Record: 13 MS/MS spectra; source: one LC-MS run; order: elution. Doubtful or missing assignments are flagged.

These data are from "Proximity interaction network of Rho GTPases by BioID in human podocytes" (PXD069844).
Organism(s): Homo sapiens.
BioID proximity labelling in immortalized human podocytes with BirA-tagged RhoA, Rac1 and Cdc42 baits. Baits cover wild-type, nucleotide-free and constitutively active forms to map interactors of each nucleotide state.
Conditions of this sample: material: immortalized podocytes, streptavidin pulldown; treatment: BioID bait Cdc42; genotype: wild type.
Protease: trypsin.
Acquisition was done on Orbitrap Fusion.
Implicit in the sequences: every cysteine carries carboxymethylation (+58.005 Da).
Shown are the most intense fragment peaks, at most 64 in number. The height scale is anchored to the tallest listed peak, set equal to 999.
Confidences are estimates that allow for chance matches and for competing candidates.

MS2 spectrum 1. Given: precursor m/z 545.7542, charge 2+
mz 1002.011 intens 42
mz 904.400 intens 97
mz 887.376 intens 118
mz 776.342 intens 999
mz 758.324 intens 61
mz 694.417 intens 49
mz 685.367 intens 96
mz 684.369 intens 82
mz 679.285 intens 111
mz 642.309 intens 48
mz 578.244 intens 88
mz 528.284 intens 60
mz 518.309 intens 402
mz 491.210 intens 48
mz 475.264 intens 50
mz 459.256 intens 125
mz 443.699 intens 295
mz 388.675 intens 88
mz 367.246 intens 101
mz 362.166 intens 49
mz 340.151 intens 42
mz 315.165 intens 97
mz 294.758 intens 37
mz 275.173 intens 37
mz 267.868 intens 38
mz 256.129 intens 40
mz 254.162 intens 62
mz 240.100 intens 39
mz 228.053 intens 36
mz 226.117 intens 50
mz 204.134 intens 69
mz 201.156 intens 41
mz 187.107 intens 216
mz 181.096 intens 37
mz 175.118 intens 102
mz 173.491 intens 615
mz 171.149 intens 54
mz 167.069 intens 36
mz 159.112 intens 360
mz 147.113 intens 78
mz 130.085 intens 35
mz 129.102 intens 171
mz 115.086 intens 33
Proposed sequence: QVSEAEENGK, fairly high
Monoisotopic mass: 1089.4938 Da
Error: +0.0 ppm
Cleavages seen: 3 of 9
Fragment assignments: 129.102: y(1)-H2O+, 130.085: y(1)-NH3+, 147.113: y(1)+, 187.107: y(2)-NH3+, 204.134: y(2)+, 315.165: b(3)+, 388.675: y(7)++, 758.324: y(7)-H2O+, 776.342: y(7)+, 887.376: b(8)+

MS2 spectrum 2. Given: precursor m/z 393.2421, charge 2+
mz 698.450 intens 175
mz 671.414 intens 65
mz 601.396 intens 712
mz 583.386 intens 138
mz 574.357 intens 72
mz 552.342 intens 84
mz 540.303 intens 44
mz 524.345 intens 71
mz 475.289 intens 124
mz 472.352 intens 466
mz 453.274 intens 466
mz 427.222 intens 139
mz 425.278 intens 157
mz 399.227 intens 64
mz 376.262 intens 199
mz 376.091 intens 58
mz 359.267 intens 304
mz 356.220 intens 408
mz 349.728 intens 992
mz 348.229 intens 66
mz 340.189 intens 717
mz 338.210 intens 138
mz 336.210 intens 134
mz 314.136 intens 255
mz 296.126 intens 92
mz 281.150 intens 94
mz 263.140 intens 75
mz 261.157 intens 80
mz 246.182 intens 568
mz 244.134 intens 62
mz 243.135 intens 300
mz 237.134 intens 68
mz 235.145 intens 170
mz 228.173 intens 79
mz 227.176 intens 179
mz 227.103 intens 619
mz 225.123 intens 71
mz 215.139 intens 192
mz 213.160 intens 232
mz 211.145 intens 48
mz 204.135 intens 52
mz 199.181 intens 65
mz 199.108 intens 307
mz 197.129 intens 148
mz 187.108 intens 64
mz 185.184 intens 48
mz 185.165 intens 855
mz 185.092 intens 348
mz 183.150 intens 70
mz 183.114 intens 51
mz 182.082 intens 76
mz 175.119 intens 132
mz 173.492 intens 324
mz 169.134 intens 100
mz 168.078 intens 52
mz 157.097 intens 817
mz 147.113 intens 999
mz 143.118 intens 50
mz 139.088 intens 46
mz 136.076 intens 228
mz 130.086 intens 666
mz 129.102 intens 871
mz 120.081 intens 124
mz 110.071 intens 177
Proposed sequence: SPEILVK, high
Monoisotopic mass: 784.4695 Da
Error: +0.2 ppm
Cleavages seen: 6 of 6
Fragment assignments: 129.102: y(1)-H2O+, 130.086: y(1)-NH3+, 147.113: y(1)+, 157.097: a(2)+, 185.092: b(2)+, 185.165: int LV-CO, 199.108: int PE-CO, 199.181: int IL-CO, 213.160: int LV, 215.139: int EI-CO, 225.123: int EI-H2O, 227.103: int PE, 227.176: int IL, 228.173: y(2)-H2O+, 243.135: int EI, 246.182: y(2)+, 296.126: b(3)-H2O+, 314.136: b(3)+, 338.210: int EIL-H2O, 340.189: int PEI, 349.728: y(6)++, 356.220: int EIL, 359.267: y(3)+, 399.227: a(4)+, 427.222: b(4)+, 453.274: int PEIL, 472.352: y(4)+, 540.303: b(5)+, 552.342: int PEILV, 583.386: y(5)-H2O+, 601.396: y(5)+, 698.450: y(6)+
Further peaks fit a co-eluting peptide: LPVTINK/2 at m/z 392.75, with 211.145: b(2)+, 261.157: y(2)+, 475.289: y(4)+, 524.345: b(5)+, 574.357: y(5)+, 671.414: y(6)+

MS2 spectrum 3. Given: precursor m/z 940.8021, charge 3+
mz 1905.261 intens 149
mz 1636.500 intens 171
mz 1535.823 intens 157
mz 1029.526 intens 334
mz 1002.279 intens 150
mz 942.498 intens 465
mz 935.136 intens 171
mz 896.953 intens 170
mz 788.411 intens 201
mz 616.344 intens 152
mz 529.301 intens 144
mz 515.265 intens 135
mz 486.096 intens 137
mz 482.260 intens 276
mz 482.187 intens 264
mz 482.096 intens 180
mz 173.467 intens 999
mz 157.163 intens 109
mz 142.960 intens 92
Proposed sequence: KKVPYLASSPSTSDGGTDSPGTASPSPTK, low
Fragment assignments: 515.265: y(11)++, 529.301: y(5)+, 788.411: y(8)+, 935.136: p-NH3+++, 942.498: y(10)+, 1029.526: y(11)+

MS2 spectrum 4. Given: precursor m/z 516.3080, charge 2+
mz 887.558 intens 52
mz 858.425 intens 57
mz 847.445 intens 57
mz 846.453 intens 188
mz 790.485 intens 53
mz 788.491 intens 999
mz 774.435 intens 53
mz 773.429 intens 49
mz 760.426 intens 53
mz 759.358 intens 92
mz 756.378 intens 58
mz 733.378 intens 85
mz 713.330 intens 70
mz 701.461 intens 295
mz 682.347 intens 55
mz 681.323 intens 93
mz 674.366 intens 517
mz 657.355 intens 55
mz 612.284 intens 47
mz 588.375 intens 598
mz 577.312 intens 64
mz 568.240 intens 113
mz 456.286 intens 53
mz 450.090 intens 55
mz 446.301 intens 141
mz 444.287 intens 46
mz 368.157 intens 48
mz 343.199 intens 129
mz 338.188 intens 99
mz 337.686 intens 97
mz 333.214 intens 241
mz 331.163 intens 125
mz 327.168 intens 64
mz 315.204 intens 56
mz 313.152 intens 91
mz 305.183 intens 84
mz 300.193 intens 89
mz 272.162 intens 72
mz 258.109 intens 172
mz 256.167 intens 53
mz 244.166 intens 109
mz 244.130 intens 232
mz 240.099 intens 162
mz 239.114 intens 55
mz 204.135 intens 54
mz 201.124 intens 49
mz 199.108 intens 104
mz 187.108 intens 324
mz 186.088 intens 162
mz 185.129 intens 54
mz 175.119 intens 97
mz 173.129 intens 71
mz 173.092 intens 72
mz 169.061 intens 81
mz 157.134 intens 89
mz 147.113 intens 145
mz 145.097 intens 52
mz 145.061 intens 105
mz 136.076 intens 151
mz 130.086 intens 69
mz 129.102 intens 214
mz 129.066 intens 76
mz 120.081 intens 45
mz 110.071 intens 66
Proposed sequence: KDSVTAILGK, fairly high
Monoisotopic mass: 1030.6023 Da
Error: -0.8 ppm
Cleavages seen: 4 of 9
Fragment assignments: 129.102: y(1)-H2O+, 130.086: y(1)-NH3+, 147.113: y(1)+, 187.108: y(2)-NH3+, 204.135: y(2)+, 244.130: b(2)+, 272.162: int VTA, 300.193: y(3)-NH3+, 313.152: b(3)-H2O+, 331.163: b(3)+, 701.461: y(7)+, 788.491: y(8)+

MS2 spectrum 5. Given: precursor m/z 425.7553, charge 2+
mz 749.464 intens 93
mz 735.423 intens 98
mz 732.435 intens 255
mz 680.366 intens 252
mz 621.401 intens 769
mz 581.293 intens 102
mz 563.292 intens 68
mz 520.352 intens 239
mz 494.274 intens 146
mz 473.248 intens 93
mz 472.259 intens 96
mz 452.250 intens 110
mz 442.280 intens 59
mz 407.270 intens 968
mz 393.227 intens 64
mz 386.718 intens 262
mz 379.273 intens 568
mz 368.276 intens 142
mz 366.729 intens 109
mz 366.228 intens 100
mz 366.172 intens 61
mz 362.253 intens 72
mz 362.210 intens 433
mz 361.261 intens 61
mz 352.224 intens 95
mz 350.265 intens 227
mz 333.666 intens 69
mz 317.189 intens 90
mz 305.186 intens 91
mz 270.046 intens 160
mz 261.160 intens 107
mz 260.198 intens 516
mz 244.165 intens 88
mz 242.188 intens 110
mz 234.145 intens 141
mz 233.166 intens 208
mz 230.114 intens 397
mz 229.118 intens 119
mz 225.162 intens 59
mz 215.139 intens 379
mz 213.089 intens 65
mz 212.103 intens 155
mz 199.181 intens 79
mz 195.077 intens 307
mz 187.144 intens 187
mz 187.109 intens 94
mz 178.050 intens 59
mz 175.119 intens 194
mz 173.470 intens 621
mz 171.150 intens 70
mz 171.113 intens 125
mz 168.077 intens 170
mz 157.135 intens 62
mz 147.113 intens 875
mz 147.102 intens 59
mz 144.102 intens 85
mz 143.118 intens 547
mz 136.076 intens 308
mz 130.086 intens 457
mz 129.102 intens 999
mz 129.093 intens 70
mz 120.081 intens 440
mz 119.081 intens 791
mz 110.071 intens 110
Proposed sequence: TQTIFLK, high
Monoisotopic mass: 849.4960 Da
Error: +0.1 ppm
Cleavages seen: 6 of 6
Fragment assignments: 120.081: Imm-F, 129.102: y(1)-H2O+, 130.086: y(1)-NH3+, 147.113: y(1)+, 212.103: b(2)-H2O+, 213.089: b(2)-NH3+, 230.114: b(2)+, 242.188: y(2)-H2O+, 260.198: y(2)+, 362.210: int TIF, 366.228: y(6)-H2O++, 407.270: y(3)+, 520.352: y(4)+, 621.401: y(5)+, 732.435: y(6)-NH3+, 749.464: y(6)+

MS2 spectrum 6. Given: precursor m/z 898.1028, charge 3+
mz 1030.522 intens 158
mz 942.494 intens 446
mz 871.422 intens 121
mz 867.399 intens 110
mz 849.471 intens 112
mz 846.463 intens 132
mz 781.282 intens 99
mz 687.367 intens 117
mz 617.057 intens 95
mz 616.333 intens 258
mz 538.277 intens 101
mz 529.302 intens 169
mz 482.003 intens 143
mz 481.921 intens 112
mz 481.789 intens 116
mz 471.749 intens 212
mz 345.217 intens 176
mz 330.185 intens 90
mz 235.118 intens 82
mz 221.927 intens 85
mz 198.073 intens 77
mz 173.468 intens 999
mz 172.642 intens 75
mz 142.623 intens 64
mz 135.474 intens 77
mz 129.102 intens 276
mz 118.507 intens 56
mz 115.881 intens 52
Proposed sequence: KVPYLASSPSTSDGGTDSPGTASPSPTK, low
Fragment assignments: 129.102: y(1)-H2O+, 345.217: y(3)+, 471.749: y(10)++, 529.302: y(5)+, 616.333: y(6)+, 687.367: y(7)+, 846.463: b(8)+, 867.399: b(18)-NH3++, 942.494: y(10)+

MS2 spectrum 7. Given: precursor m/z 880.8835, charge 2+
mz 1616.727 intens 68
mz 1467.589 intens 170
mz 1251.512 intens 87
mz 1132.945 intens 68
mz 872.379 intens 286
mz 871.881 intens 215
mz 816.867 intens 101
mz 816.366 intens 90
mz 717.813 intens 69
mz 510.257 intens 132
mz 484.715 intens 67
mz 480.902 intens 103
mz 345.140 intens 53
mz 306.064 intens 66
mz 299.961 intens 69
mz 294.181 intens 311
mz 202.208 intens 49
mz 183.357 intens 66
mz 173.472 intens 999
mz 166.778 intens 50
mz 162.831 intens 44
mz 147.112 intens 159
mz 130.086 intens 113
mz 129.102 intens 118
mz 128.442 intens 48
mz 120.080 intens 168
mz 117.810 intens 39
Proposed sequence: ESQSEREEFESEFK, fairly high
Monoisotopic mass: 1759.7537 Da
Error: -0.7 ppm
Cleavages seen: 5 of 13
Fragment assignments: 120.080: Imm-F, 129.102: y(1)-H2O+, 130.086: y(1)-NH3+, 147.112: y(1)+, 294.181: y(2)+, 345.140: b(3)+, 510.257: y(4)+, 816.366: y(13)++, 816.867: y(13)++ isotope, 871.881: p-H2O++, 872.379: p-NH3++, 1251.512: b(10)+, 1467.589: b(12)+

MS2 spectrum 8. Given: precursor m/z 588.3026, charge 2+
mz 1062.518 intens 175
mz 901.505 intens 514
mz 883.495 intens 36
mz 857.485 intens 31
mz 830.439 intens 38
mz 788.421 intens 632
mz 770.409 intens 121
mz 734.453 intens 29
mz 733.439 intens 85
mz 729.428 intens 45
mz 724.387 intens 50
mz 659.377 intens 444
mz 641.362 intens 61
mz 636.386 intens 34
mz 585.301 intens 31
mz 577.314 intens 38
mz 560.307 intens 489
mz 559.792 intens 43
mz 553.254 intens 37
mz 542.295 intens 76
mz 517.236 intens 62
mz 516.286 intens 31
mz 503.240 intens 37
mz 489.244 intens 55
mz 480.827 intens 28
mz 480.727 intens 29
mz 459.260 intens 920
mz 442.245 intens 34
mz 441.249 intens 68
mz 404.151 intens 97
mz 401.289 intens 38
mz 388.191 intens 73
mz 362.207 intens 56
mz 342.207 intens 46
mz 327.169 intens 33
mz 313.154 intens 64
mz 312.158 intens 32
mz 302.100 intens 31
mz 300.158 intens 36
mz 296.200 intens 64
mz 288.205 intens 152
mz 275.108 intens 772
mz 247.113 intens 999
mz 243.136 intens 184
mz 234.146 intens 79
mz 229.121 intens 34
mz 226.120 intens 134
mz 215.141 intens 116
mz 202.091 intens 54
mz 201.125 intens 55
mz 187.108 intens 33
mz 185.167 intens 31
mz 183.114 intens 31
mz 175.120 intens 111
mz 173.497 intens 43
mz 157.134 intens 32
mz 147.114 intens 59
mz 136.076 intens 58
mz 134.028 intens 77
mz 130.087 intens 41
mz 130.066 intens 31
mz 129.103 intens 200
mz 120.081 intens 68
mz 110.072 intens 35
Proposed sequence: LCIEVTPQSK, high
Monoisotopic mass: 1174.5904 Da
Error: +0.2 ppm
Cleavages seen: 9 of 9
Fragment assignments: 129.103: y(1)-H2O+, 130.087: y(1)-NH3+, 147.114: y(1)+, 183.114: int VT-H2O, 201.125: int VT, 215.141: int IE-CO, 226.120: int PQ, 229.121: int EV, 234.146: y(2)+, 243.136: int IE, 247.113: a(2)+, 275.108: b(2)+, 313.154: int PQS, 327.169: int TPQ, 342.207: int IEV, 362.207: y(3)+, 388.191: b(3)+, 404.151: int CIE, 441.249: y(4)-H2O+, 459.260: y(4)+, 489.244: a(4)+, 517.236: b(4)+, 542.295: y(5)-H2O+, 560.307: y(5)+, 641.362: y(6)-H2O+, 659.377: y(6)+, 770.409: y(7)-H2O+, 788.421: y(7)+, 883.495: y(8)-H2O+, 901.505: y(8)+, 1062.518: y(9)+

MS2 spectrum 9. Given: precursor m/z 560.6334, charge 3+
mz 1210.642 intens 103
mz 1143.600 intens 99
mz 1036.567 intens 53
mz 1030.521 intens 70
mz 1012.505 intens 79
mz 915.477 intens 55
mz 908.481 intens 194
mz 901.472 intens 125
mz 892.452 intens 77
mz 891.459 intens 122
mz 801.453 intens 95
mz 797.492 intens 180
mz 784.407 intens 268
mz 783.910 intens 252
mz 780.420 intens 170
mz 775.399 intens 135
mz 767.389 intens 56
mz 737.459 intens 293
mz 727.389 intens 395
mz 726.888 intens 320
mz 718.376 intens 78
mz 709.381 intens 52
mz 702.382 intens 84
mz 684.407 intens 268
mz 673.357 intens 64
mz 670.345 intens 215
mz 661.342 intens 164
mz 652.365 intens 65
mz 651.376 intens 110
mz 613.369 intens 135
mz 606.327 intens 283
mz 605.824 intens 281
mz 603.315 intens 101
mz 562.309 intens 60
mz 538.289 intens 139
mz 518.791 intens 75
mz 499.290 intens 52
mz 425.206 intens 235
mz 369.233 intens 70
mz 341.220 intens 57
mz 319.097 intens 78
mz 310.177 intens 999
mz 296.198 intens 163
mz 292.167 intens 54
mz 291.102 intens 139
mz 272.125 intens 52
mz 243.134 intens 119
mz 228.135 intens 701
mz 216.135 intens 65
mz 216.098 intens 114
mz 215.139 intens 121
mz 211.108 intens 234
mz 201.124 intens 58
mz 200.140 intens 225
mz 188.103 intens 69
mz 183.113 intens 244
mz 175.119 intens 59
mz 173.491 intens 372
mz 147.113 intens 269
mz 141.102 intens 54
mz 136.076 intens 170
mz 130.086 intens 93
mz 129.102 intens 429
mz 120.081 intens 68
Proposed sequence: LNLESSKQELIDYK, high
Monoisotopic mass: 1678.8778 Da
Error: +0.4 ppm
Cleavages seen: 13 of 13
Fragment assignments: 129.102: y(1)-H2O+, 130.086: y(1)-NH3+, 136.076: Imm-Y, 147.113: y(1)+, 200.140: a(2)+, 211.108: b(2)-NH3+, 215.139: int LE-CO, 216.135: int SK, 228.135: b(2)+, 243.134: int LE, 292.167: y(2)-H2O+, 310.177: y(2)+, 341.220: b(3)+, 425.206: y(3)+, 499.290: int KQEL, 518.791: y(8)++, 538.289: y(4)+, 562.309: y(9)++, 605.824: y(10)++, 606.327: y(10)++ isotope, 651.376: y(5)+, 661.342: y(11)-H2O++, 670.345: y(11)++, 718.376: y(12)-NH3++, 726.888: y(12)++, 727.389: y(12)++ isotope, 775.399: y(13)-NH3++, 780.420: y(6)+, 783.910: y(13)++, 784.407: y(13)++ isotope, 891.459: y(7)-NH3+, 908.481: y(7)+, 1012.505: b(9)-NH3+, 1036.567: y(8)+, 1210.642: y(10)+

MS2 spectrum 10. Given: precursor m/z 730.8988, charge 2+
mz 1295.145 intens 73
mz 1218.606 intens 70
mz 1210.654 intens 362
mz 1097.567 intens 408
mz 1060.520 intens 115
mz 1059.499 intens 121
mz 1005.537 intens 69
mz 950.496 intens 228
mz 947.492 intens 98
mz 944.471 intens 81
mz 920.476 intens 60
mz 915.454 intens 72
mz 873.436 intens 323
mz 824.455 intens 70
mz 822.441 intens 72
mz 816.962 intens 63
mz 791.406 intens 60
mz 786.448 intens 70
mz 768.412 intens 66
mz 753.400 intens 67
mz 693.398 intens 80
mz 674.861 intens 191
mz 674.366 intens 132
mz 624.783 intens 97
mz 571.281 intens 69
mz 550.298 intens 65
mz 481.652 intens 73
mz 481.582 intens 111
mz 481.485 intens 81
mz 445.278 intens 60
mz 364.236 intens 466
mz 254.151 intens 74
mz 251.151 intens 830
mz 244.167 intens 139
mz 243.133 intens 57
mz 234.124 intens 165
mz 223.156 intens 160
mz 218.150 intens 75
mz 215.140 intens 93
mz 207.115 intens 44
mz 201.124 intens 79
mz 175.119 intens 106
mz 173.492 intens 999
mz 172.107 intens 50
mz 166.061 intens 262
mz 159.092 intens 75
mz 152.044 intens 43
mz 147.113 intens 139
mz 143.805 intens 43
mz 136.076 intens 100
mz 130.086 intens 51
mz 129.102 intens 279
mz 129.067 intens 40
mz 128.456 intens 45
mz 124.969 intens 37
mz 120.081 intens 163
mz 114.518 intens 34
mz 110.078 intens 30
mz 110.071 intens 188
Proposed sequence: IHLFGAEFTQVAK, high
Monoisotopic mass: 1459.7823 Da
Error: +0.5 ppm
Cleavages seen: 9 of 12
Fragment assignments: 110.071: Imm-H, 120.081: Imm-F, 129.067: int GA, 129.102: y(1)-H2O+, 130.086: y(1)-NH3+, 147.113: y(1)+, 201.124: y(2)-NH3+, 218.150: y(2)+, 223.156: a(2)+, 251.151: b(2)+, 364.236: b(3)+, 445.278: y(4)+, 674.366: y(12)++, 693.398: y(6)+, 768.412: b(7)+, 822.441: y(7)+, 950.496: y(9)+, 1097.567: y(10)+, 1210.654: y(11)+

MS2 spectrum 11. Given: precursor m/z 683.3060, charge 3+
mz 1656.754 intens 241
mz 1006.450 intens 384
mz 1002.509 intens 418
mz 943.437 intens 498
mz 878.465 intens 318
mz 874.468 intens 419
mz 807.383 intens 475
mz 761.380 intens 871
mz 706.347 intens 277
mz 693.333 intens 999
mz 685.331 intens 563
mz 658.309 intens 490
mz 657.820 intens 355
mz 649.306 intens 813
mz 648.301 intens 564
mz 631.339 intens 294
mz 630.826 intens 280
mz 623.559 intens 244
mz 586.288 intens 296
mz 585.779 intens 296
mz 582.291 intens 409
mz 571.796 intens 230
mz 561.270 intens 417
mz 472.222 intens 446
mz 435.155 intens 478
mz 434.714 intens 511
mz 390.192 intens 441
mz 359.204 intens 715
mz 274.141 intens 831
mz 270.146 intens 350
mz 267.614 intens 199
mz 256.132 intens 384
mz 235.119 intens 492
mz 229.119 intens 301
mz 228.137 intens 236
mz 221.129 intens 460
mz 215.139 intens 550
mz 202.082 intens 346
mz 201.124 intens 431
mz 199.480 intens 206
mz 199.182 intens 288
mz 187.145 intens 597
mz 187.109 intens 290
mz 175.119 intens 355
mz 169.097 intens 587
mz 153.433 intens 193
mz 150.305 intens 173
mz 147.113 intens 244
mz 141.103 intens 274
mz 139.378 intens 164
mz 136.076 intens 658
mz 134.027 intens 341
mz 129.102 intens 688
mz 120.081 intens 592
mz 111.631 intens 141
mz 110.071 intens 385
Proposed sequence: HPHDIIDDINSGAVECPAS, fairly high
Monoisotopic mass: 2046.8953 Da
Error: +0.4 ppm
Cleavages seen: 7 of 18
Fragment assignments: 110.071: Imm-H, 228.137: int GAV, 235.119: b(2)+, 256.132: y(3)-H2O+, 274.141: y(3)+, 435.155: y(4)+, 472.222: b(8)++, 585.779: b(10)++, 649.306: b(12)-NH3++, 657.820: b(12)++, 693.333: b(13)++, 807.383: b(15)++, 943.437: b(8)+

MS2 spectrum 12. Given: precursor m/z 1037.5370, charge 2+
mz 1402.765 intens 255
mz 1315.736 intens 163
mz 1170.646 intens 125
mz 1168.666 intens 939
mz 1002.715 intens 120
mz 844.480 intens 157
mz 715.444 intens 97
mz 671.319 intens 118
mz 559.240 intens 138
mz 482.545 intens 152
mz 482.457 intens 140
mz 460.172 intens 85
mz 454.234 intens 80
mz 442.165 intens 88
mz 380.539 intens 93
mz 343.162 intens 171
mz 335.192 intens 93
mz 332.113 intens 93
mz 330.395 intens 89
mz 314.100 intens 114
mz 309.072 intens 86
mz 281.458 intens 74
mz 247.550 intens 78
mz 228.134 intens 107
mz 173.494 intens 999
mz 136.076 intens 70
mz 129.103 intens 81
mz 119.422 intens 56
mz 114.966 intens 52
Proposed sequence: VQDSEISFPAGVEVQVLEK, fairly high
Monoisotopic mass: 2073.0630 Da
Error: -1.7 ppm
Cleavages seen: 8 of 18
Fragment assignments: 129.103: y(1)-H2O+, 228.134: b(2)+, 314.100: int DSE-H2O, 332.113: int DSE, 343.162: b(3)+, 454.234: int PAGVE, 460.172: int QDSE, 559.240: b(5)+, 715.444: y(6)+, 844.480: y(7)+, 1168.666: y(11)+, 1315.736: y(12)+, 1402.765: y(13)+

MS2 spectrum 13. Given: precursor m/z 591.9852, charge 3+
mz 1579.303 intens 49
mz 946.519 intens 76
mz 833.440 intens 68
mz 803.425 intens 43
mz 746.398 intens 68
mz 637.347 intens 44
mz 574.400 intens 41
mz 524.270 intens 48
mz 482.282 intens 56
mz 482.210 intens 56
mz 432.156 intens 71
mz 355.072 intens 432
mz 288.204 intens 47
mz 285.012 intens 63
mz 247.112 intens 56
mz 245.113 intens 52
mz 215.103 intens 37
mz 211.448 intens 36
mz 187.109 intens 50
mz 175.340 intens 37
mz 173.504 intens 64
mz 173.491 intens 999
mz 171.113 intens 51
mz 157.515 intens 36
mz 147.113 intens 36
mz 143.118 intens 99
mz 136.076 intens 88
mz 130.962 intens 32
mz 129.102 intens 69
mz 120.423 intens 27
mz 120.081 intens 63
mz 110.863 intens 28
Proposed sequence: GLLCLGNVISALGDDKK, fairly high
Monoisotopic mass: 1772.9342 Da
Error: -0.3 ppm
Cleavages seen: 5 of 16
Fragment assignments: 129.102: y(1)-H2O+, 143.118: a(2)+, 147.113: y(1)+, 171.113: b(2)+, 187.109: y(3)-NH3++, 746.398: y(7)+, 833.440: y(8)+, 946.519: y(9)+